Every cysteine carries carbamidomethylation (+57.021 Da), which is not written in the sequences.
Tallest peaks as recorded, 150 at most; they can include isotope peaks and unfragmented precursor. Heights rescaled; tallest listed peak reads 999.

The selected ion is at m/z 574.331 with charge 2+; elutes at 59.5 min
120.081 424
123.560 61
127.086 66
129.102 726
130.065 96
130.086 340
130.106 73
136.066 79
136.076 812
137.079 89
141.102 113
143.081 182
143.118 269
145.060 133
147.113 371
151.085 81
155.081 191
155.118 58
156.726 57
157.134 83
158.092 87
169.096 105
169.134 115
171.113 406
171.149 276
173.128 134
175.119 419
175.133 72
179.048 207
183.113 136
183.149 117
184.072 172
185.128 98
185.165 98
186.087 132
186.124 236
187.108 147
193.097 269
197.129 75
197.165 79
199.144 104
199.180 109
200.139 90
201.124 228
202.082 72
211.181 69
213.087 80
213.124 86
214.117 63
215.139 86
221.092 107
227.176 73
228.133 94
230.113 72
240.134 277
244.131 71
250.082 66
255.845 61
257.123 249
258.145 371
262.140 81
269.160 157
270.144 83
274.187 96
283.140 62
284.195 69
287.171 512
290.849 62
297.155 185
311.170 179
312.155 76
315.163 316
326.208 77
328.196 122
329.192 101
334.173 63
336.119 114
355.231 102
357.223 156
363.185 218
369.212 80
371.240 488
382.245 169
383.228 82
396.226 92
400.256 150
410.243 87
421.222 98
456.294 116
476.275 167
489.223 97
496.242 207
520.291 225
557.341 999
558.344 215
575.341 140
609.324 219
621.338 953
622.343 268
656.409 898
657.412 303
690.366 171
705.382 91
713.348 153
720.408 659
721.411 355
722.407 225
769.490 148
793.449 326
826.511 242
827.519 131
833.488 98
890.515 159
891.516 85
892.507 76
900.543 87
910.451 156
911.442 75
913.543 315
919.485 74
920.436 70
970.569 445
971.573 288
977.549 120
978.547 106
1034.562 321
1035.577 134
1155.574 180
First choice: IGSGLVTVM(+15.99)VR 99%
Mods: oxidation on M9 | Elemental formula: C49H90N14O15S | Explained intensity: 46% | Bond coverage: 10 of 10 | Precursor neutral mass: 1146.647 Da | Residues whose order the peaks leave open: none
Annotation: 557.341 y5-CH4SO+ | 621.338 y5+ | 656.409 y6-CH4SO+ | 720.408 y6+ | 287.171 a4+ | 970.569 y10-CH4SO+ | 175.119 y1+ | 171.113 b2+ | 258.145 b3+ | 721.411 y6+ 13C | 1034.562 y10+ | 315.163 b4+ | 913.543 y9-CH4SO+ | 657.412 y6-CH4SO+ 13C | 971.573 y10-CH4SO+ 13C | 240.134 b3-H2O+ | 143.118 a2+ | 622.343 y5+ 13C | 826.511 y8-CH4SO+ | 520.291 y4+ | 558.344 y5-CH4SO+ 13C | 297.155 b4-H2O+ | 311.170 y5++ | 184.072 internal GSG-H2O | 890.515 y8+ | 357.223 y3-CH4SO+ | 769.490 y7-CH4SO+ | 827.519 y8-CH4SO+ 13C | 977.549 y9+ | 456.294 y4-CH4SO+ | 978.547 y9+ 13C | 833.488 y7+ | 421.222 y3+ | 274.187 y2+ | 158.092 y1-NH3+ | 410.243 b5-H2O+ | 891.516 y8+ 13C | 202.082 internal GSG

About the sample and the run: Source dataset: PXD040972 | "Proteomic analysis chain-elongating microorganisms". Recorded for this sample: organism: Clostridium kluyveri-dominated enrichment culture; material: cell pellet; medium: mineral medium. The protease used was trypsin. The measurements used Q Exactive as the mass spectrometer and HCD for fragmentation.